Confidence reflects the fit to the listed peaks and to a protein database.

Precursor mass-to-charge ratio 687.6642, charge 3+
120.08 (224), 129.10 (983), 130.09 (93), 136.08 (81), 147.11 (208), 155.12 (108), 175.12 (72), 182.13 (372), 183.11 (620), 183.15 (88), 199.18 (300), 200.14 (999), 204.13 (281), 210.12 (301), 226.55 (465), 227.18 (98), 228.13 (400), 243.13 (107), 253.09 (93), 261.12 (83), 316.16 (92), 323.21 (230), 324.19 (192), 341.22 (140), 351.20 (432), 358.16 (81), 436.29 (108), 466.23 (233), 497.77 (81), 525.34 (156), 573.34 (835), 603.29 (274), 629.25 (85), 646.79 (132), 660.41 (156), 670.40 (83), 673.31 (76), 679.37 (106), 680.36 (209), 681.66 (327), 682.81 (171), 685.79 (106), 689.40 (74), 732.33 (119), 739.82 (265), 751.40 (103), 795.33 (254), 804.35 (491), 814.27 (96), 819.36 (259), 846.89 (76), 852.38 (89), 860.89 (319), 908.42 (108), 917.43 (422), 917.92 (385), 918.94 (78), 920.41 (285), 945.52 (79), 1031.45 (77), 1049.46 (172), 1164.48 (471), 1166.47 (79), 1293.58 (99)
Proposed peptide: QVLIEDAKDETSEHDFGK [99%]
Mass error: +0.5 ppm | Matched intensity: 69% | Bonds covered: 15 of 17 | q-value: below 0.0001 | Taxon: Fervidobacterium pennivorans | Observed mass: 2059.971 Da | Residues whose order the peaks leave open: Q1-V2, D6-A7
Peak labels:
120.08 224 Imm-F
129.10 983 y1-H2O
130.09 93 y1-NH3
136.08 81 ?
147.11 208 y1
155.12 108 ?
175.12 72 ?
182.13 372 ?
183.11 620 ?
183.15 88 ?
199.18 300 internal-LI-CO
200.14 999 a2
204.13 281 y2
210.12 301 b2-H2O
226.55 465 ?
227.18 98 internal-LI
228.13 400 b2
243.13 107 internal-IE
253.09 93 internal-HD
261.12 83 ?
316.16 92 ?
323.21 230 b3-H2O
324.19 192 b3-NH3
341.22 140 b3
351.20 432 y3
358.16 81 internal-IED
436.29 108 b4-H2O
466.23 233 y4
497.77 81 b9-H2O 2+
525.34 156 ?
573.34 835 ?
603.29 274 y5
629.25 85 ?
646.79 132 y11 2+
660.41 156 ?
670.40 83 ?
673.31 76 y12-H2O 2+
679.37 106 ?
680.36 209 b6-H2O
681.66 327 precursor-H2O 3+
682.81 171 ?
685.79 106 ?
689.40 74 ?
732.33 119 y6
739.82 265 y13 2+
751.40 103 b7-H2O
795.33 254 y14-H2O 2+
804.35 491 y14 2+
814.27 96 ?
819.36 259 y7
846.89 76 b15-H2O 2+
852.38 89 y15-NH3 2+
860.89 319 y15 2+
908.42 108 y16-H2O 2+
917.43 422 y16 2+
917.92 385 ?
918.94 78 ?
920.41 285 y8
945.52 79 ?
1031.45 77 y9-H2O
1049.46 172 y9
1164.48 471 y10
1166.47 79 ?
1293.58 99 ?

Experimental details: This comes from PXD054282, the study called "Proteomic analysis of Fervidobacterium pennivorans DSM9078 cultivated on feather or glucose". The sample analysed here came from Fervidobacterium pennivorans DSM 9078. Conditions of this sample: strain: DSM 9078; genome: CP003260. Proteolytic enzyme: trypsin. Which instrument? Orbitrap Exploris 480.